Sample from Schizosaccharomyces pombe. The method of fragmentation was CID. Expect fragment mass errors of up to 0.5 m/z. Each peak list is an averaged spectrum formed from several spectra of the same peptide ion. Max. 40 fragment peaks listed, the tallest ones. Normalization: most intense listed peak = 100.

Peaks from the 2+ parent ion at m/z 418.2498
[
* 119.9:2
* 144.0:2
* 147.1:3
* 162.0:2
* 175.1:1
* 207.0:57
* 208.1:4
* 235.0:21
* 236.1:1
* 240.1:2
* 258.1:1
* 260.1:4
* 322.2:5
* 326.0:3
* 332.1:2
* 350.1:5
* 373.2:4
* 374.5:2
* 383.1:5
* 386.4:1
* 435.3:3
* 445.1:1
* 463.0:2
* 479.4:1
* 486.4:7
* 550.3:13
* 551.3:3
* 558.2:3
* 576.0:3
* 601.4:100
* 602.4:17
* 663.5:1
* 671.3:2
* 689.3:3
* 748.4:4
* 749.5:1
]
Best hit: SFDLILK
Confidence: secure
Modifications: none | Formula: C40H66N8O11 | From protein: Uncharacterized WD repeat-containing protein C3D6.12 (SPBC3D6.12, P87177) | Position in protein: 649-655 | Organism: Schizosaccharomyces pombe | Order not fixed by the main ion series: none
Peak annotations: y1 147.1; a2 207.0; b2 235.0; y2 260.1; a3 322.2; b3-H2O 332.1; b3 350.1; y3 373.2; b4-H2O 445.1; y4 486.4; b5-H2O 558.2; y5 601.4; y5 M+1 602.4; b6-H2O 671.3; b6 689.3; y6 748.4; y6 M+1 749.5